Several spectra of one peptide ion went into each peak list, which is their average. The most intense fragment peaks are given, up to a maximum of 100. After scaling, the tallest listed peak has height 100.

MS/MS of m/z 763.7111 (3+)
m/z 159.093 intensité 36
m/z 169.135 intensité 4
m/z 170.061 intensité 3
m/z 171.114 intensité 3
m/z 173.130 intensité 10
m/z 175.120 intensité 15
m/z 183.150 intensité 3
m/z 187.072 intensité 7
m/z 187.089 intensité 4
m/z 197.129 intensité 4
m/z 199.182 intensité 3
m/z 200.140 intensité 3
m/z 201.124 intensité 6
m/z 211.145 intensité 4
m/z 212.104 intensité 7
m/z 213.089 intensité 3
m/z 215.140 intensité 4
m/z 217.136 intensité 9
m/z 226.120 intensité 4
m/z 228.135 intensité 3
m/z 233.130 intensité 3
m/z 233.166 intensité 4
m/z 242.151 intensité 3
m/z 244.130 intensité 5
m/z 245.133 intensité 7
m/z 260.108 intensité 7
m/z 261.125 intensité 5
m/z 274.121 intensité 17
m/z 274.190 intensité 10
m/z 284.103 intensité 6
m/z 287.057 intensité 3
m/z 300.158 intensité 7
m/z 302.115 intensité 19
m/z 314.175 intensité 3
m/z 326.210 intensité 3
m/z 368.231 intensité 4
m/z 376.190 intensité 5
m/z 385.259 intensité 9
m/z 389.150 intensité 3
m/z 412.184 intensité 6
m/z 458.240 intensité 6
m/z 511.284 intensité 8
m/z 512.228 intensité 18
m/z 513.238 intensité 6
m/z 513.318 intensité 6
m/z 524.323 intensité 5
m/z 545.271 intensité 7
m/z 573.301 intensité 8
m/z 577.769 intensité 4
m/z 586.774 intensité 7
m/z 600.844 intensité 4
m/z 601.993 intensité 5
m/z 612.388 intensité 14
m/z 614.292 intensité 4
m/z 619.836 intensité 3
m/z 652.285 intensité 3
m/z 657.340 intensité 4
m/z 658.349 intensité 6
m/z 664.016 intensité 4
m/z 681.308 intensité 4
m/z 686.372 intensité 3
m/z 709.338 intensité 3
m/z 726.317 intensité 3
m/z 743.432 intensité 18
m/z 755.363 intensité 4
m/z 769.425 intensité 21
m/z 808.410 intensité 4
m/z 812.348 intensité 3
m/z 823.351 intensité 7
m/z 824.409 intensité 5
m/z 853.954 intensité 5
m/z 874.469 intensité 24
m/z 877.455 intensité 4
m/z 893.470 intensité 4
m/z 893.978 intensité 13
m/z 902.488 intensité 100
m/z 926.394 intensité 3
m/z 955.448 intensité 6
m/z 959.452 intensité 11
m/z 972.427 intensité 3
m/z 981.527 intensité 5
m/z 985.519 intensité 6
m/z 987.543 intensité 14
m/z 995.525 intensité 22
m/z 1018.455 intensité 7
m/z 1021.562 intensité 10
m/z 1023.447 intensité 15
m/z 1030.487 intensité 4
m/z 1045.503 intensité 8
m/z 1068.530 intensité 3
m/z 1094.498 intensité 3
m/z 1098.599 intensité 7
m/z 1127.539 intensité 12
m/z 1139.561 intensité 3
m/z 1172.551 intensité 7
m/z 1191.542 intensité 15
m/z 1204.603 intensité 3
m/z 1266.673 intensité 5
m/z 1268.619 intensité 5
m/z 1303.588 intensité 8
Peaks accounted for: y1 = 175.120, y5 = 681.308, y6 = 812.348, y7 = 926.394, y8 = 1023.447, y8++ = 512.228, y9 = 1094.498, y10 = 1191.542, b2 = 187.072, b3 = 300.158, b10 = 985.519, b11 = 1098.599, b13 = 1266.673, y8-CH4SO = 959.452, y9-CH4SO = 1030.487, y10-CH4SO = 1127.539
ID: GELFGAKGPQLPAPNMLM[Oxidation]MDR
Confidence: 0.60
Runners-up: GELFGAKGPQLPAPNMLMM[Oxidation]DR (prob. 0.40)
Source protein: 3-hydroxydecanoyl-[acyl-carrier-protein] dehydratase (fabA, P0A6Q3) | Residues: 19-39

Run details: Sampled organism(s): Escherichia coli. Fragmentation: HCD.